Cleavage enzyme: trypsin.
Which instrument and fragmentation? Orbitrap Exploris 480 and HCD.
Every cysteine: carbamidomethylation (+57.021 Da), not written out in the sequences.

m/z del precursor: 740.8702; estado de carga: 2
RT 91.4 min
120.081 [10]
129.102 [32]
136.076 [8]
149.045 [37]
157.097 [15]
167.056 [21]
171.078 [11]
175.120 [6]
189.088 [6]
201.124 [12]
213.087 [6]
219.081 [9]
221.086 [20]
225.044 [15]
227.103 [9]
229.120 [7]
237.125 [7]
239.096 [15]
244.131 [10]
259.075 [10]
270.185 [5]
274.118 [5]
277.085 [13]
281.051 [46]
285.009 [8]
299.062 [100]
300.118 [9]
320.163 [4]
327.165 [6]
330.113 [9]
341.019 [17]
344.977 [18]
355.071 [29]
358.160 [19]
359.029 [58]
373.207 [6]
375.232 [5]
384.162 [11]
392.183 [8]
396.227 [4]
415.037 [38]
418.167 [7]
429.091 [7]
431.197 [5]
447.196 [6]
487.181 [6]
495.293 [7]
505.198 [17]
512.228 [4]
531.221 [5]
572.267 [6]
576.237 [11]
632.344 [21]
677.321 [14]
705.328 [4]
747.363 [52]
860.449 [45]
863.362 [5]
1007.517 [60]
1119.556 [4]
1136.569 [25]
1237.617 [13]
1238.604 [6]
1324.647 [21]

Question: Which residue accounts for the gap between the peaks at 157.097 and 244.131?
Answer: Gap: 87.034 | Match: serine (S) | Residue mass: 87.032

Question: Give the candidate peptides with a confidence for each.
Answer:
  GVSTEFIDQELSR, 0.99

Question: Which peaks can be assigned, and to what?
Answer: 120.081 (Imm-F), 129.102 (a2), 157.097 (b2), 175.120 (y1), 244.131 (b3), 327.165 (b4-H2O), 375.232 (y3), 632.344 (y5), 747.363 (y6), 860.449 (y7), 1007.517 (y8), 1136.569 (y9), 1237.617 (y10), 1324.647 (y11)

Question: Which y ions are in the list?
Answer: y1, y3, y5, y6, y7, y8, y9, y10 and y11.

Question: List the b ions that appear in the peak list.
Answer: b2 and b3.